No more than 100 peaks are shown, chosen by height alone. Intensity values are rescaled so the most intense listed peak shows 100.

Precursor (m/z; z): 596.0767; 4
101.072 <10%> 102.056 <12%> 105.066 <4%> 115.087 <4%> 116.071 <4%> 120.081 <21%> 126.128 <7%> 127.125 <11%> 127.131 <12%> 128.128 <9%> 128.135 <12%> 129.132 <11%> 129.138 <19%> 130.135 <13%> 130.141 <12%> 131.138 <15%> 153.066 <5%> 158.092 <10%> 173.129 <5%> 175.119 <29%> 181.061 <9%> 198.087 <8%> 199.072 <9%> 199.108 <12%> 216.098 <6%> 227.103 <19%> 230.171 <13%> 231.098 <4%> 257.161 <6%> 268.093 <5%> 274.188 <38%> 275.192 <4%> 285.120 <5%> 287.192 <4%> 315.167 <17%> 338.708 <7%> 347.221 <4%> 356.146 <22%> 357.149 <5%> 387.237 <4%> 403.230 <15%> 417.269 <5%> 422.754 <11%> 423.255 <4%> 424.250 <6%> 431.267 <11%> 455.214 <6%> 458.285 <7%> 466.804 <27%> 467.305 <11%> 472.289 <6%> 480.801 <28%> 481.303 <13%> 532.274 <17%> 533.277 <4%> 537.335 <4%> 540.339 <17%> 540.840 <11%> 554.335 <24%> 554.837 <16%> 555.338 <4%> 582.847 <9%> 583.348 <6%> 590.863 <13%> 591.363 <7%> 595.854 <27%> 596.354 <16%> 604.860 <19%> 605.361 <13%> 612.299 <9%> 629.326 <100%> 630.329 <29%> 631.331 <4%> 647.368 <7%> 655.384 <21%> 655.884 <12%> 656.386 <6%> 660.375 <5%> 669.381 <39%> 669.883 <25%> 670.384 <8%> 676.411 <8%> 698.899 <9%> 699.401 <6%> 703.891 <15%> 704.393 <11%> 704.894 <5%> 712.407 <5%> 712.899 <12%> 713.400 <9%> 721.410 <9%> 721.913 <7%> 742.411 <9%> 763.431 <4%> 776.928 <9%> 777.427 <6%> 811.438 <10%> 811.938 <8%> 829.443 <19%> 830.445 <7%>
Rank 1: [TMT6plex]-GHLRPAVFTESQSLPEEVR [almost certain, 99%]
Mods: a TMT 6/10/11-plex tag on the N-terminus
Chemical formula: C102[13C]4H170N29[15N]O32
Matched intensity: 75%
Backbone bonds with an ion: 17 of 18
From protein: Microtubule-associated protein (Map4, A0A0G2JFH2)
Protein positions: 890-908
Observed mass: 2380.278 Da
Stretches of unproven order: P5-A6
Peak identities: 629.33 = y5, 669.38 = b10^2, 274.19 = y2, 175.12 = y1, 630.33 = y5 M+1, 480.80 = b7^2, 669.88 = b10^2 M+1, 554.34 = b8^2, 356.15 = int. PEE, 120.08 = immonium F, 129.14 = reporter, 829.44 = y7, 227.10 = int. PE, 604.86 = b9^2, 315.17 = y5^2, 532.27 = y4, 554.84 = b8^2 M+1, 703.89 = b11-H2O^2, 403.23 = y3, 131.14 = reporter, 481.30 = b7^2 M+1, 130.14 = reporter, 605.36 = b9^2 M+1, 230.17 = tag ion, 128.14 = reporter, 127.13 = reporter, 130.14 = reporter, 199.11 = int. PE-CO, 712.90 = b11^2, 102.06 = immonium E, 129.13 = reporter, 422.75 = b6-NH3^2, 704.39 = b11-H2O^2 M+1, 431.27 = b6^2, 127.13 = reporter, 101.07 = immonium Q, 811.44 = y7-H2O, 158.09 = y1-NH3, 713.40 = b11^2 M+1, 612.30 = y5-NH3, 742.41 = y6, 128.13 = reporter, 776.93 = b12^2, 670.38 = b10^2 M+2, 676.41 = b4-NH3, 198.09 = int. SQ-H2O, 830.45 = y7 M+1, 126.13 = reporter, 338.71 = b4-NH3^2, 257.16 = y2-NH3, 424.25 = b2, 472.29 = b7-NH3^2, 455.21 = int. PEEV, 216.10 = int. SQ, 777.43 = b12^2 M+1, 660.38 = b10-H2O^2, 357.15 = int. PEE M+1, 704.89 = b11-H2O^2 M+2, 631.33 = y5 M+2, 347.22 = b4^2, 555.34 = b8^2 M+2, 231.10 = int. TE, 537.34 = b3, 387.24 = b5-NH3^2, 423.26 = b6-NH3^2 M+1, 533.28 = y4 M+1, 287.19 = b1, 275.19 = y2 M+1

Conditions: The sample was sourced from Mus musculus. For digestion, trypsin was used. Mass spectrometer used: Q Exactive HF.